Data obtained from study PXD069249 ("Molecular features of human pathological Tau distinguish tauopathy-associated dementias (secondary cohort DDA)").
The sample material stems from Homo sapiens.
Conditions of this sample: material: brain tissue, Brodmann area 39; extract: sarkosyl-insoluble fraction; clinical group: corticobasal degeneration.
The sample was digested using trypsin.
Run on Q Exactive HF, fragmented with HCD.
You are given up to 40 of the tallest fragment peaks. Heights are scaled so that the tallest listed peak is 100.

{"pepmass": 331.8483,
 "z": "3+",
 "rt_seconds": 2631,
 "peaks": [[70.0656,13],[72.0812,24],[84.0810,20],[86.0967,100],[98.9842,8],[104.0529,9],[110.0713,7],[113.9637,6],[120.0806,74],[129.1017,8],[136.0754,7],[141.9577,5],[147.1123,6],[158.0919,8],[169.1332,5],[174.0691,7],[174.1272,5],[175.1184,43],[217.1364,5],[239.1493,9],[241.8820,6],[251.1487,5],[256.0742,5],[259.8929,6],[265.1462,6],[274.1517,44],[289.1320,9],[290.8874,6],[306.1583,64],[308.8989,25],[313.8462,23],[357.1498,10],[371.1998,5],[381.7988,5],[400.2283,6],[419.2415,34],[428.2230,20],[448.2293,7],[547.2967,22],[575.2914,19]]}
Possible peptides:
1. VRN(deam)GFLMR 0.98
Modifications: deamidation on N3; Theoretical neutral mass: 992.5226 Da; Explained intensity: 64%; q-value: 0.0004; From protein: Collagen alpha-3(VI) chain (COL6A3, P12111); Protein positions: 2502-2509; Organism: Homo sapiens; Stretches of unproven order: V1-N3
Peak labels:
175.1184: y1
306.1583: y2
419.2415: y3
371.1998: b3
428.2230: b4
575.2914: b5
158.0919: y1-NH3
289.1320: y2-NH3
239.1493: b2-NH3
120.0806: b2-NH3++
400.2283: a4
547.2967: a5
72.0812: imm V
86.0967: imm L/I
104.0529: imm M